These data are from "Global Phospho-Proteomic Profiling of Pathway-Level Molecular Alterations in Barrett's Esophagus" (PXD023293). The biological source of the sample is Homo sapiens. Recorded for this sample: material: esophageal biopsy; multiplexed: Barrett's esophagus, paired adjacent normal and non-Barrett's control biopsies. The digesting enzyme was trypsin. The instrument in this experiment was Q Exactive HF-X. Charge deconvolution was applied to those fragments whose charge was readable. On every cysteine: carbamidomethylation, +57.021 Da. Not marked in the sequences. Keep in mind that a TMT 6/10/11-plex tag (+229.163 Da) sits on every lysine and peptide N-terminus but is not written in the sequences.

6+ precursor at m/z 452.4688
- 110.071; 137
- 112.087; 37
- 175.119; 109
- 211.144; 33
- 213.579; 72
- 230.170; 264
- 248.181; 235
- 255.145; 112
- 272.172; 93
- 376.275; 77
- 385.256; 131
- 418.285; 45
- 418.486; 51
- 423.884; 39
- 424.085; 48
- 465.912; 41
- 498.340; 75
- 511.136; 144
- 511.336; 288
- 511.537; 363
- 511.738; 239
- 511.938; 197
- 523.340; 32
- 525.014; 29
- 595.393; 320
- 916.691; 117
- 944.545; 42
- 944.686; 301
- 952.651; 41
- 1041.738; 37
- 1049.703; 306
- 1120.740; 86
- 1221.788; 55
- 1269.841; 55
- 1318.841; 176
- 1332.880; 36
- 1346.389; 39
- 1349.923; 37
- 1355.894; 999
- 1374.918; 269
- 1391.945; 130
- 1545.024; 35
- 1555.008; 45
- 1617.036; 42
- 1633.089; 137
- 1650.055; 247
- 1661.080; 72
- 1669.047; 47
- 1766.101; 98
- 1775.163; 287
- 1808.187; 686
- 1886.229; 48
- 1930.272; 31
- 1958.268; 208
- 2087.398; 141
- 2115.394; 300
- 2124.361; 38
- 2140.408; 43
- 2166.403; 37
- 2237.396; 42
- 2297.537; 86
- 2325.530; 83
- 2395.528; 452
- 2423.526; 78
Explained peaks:
112.087 → immonium R-NH3
175.119 → y1+
230.170 → tag ion
255.145 → y2-NH3+
272.172 → y2+
385.256 → y3+
498.340 → y4+
595.393 → y5+
916.691 → a2+
944.686 → b2+
952.651 → y6+
1041.738 → b3+
1049.703 → y7+
1120.740 → y8+
1221.788 → y9+
1318.841 → y10+
1374.918 → b6-NH3+
1391.945 → b6+
1633.089 → a9+
1661.080 → b9+
1669.047 → y13+
1766.101 → y14+
2087.398 → a11+
2115.394 → b11+
2297.537 → a13+
2325.530 → b13+
What it could be:
* KKPPPRPTAPKPLLPR (0.99)
PTMs: only the fixed ones
Elemental formula: C116[13C]16H225N29[15N]4O26
Precursor error: -0.9 ppm
Explained intensity: 39%
Cleavages seen: 12 of 15
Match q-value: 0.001
Protein: Tyrosine-protein phosphatase non-receptor type 23 (PTPN23, Q9H3S7)
Position in protein: 714-729